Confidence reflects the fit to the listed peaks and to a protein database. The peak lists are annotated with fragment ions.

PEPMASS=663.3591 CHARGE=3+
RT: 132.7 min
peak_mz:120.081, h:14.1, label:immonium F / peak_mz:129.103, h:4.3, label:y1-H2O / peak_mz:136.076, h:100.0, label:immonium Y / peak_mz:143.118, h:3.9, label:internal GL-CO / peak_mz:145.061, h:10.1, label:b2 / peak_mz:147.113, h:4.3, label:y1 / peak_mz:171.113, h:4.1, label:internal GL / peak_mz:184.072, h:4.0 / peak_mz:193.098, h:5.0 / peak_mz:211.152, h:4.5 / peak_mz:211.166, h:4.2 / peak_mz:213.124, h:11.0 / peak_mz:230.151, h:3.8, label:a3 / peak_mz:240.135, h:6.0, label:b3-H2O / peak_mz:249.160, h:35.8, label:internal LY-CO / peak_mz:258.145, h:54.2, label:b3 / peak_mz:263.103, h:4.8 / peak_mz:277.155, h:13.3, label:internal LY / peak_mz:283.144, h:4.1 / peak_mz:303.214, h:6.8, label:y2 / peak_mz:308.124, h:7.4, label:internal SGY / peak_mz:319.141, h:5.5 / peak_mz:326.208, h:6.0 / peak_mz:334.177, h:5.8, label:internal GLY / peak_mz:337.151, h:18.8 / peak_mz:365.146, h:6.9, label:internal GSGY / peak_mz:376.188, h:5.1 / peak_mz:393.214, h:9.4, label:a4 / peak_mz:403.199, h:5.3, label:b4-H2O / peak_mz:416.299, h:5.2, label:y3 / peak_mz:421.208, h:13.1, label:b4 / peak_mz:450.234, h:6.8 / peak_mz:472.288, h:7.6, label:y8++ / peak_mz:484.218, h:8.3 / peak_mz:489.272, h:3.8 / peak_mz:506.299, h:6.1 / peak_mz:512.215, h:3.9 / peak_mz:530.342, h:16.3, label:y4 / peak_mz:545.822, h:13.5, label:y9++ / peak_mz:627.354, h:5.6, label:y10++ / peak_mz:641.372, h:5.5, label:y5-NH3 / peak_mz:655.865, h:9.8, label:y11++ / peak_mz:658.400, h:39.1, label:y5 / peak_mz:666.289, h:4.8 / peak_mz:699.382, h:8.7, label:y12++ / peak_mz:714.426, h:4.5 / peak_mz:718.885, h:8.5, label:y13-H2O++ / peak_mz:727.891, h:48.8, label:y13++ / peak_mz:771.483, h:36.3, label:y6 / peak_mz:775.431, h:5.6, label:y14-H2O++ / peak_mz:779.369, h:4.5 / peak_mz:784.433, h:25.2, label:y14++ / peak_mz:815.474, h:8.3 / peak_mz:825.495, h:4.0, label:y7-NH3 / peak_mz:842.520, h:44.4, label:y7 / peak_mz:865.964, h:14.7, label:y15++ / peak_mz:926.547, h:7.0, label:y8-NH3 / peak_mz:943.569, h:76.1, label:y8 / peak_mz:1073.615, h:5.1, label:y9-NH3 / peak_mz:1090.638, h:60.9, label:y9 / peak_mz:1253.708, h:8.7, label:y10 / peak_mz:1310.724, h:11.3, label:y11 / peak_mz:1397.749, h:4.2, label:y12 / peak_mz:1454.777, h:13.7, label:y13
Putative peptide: SGLYLGSGYFTAIQNLRK (99%)
Elemental formula: C91H142N24O26; Monoisotopic mass: 1987.0527 Da; Precursor mass error: +1.4 ppm; Share of listed intensity explained: 86%; Bonds covered: 16 of 17; Species: Homo sapiens

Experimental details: Taxon: Homo sapiens. Experimental condition: material: stimulated saliva; extract: LysC and trypsin digest; method: nano-LC C18 reversed phase, Q Exactive HF, top12 DDA HCD. The fragments were produced by HCD.